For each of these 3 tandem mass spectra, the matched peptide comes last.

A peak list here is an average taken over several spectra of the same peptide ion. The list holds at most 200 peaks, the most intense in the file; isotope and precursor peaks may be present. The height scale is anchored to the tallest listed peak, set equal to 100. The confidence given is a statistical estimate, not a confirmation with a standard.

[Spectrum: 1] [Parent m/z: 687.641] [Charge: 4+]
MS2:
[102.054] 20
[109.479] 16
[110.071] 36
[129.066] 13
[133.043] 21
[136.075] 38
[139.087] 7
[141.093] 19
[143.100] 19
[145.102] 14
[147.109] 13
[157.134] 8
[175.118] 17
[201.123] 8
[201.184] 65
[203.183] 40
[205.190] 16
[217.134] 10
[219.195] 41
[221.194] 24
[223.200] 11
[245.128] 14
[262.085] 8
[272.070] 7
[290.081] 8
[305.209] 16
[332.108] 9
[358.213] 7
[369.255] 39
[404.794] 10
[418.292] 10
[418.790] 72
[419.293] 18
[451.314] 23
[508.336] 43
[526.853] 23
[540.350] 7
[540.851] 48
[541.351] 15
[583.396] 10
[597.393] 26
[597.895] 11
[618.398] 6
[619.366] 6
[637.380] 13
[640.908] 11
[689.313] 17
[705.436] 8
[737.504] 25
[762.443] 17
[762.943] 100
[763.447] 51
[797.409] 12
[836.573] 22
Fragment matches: y1 +K[iTRAQ8plex] 451.314 | y2 +G 508.336 | y3 +E 637.380 | y4 +C[Carbamidomethyl] 797.409 | b1 +[iTRAQ8plex]-K[iTRAQ8plex] 737.504 | b1++ 369.255 | b2 +V 836.573 | b2++ 418.790 | b4++ +PF 540.851 | b5++ +I 597.393 | b6++ +S 640.908 | b7++ +E 705.436 | b8++ +D 762.943 | y3-H2O 619.366 | int IS 201.123 | int PF-CO 217.134 | int PF 245.128 | int EC[Carbamidomethyl]-CO 262.085 | int EC[Carbamidomethyl]-H2O 272.070 | int EC[Carbamidomethyl] 290.081 | int SED 332.108 | int PFI 358.213 | int PFISED 689.313 | imm. E 102.054 | imm. C(cam) 133.043 | cleaved tag 305.209 | b2++ isotope 419.293 | b4++ isotope 541.351 | b5++ isotope 597.895 | b8++ isotope 763.447
Interpretation: [iTRAQ8plex]-K[iTRAQ8plex]VPFISEDIALEC[Carbamidomethyl]EGK[iTRAQ8plex] 99%
PTMs: an iTRAQ 8-plex tag on the N-terminus, an iTRAQ 8-plex tag on K1, carbamidomethylation on C13 and an iTRAQ 8-plex tag on K16 | Monoisotopic mass: 2746.5343 Da | Intensity explained: 59% | Source protein: Photosystem I reaction center subunit N, chloroplastic (PSAN, P49107) | Position in protein: 143-158

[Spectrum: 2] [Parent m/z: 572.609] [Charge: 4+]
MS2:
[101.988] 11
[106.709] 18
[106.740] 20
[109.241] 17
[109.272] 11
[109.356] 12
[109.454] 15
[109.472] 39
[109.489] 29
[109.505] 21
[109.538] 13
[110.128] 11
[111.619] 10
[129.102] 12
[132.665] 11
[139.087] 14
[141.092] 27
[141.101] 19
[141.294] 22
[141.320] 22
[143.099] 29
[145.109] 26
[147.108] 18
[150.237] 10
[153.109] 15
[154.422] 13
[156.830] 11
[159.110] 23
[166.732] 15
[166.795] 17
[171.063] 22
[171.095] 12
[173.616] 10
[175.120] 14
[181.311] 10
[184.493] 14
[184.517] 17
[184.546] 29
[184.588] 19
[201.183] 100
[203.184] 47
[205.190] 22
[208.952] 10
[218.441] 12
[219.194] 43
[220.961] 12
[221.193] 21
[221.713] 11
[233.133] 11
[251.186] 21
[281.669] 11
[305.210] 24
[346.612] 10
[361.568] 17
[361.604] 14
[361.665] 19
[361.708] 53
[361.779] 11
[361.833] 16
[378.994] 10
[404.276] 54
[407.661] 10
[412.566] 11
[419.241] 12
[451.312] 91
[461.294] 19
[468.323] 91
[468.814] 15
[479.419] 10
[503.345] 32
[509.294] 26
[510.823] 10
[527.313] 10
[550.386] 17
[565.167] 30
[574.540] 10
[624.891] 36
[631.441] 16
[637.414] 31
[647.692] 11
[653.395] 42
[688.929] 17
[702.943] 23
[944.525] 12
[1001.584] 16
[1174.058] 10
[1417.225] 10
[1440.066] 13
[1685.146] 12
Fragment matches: y1 +K[iTRAQ8plex] 451.312 | y2 +V 550.386 | y3 +S 637.414 | b1 +[iTRAQ8plex]-V 404.276 | b2 +V 503.345 | b3++ +K[iTRAQ8plex] 468.323 | b6++ +PTD 624.891 | b7++ +G 653.395 | b8++ +V 702.943 | cleaved tag 305.210
Interpretation: [iTRAQ8plex]-VVK[iTRAQ8plex]PTDGVFVSVK[iTRAQ8plex] 99%
PTMs: an iTRAQ 8-plex tag on the N-terminus, an iTRAQ 8-plex tag on K3 and an iTRAQ 8-plex tag on K13 | Monoisotopic mass: 2286.4079 Da | Intensity explained: 24% | Source protein: Protein translocase subunit SECA1, chloroplastic (SECA1, Q9SYI0) | Position in protein: 592-604

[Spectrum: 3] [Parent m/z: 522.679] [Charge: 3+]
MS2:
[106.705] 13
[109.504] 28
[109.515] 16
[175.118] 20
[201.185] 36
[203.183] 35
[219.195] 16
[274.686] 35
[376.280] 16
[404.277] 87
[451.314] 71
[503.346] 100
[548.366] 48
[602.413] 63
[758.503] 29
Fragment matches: y1 +K[iTRAQ8plex] 451.314 | y2 +P 548.366 | y2++ 274.686 | b1 +[iTRAQ8plex]-V 404.277 | b2 +V 503.346 | b3 +V 602.413 | b5 +VG 758.503 | a1 376.280
Interpretation: [iTRAQ8plex]-VVVVGIFPK[iTRAQ8plex] 99%
PTMs: an iTRAQ 8-plex tag on the N-terminus and an iTRAQ 8-plex tag on K9 | Monoisotopic mass: 1565.0166 Da | Intensity explained: 73% | Source protein: Protein disulfide isomerase-like 1-1 (PDIL1-1, Q9XI01) | Position in protein: 162-170

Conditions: The biological material was derived from Arabidopsis thaliana. Peptides were fragmented with HCD.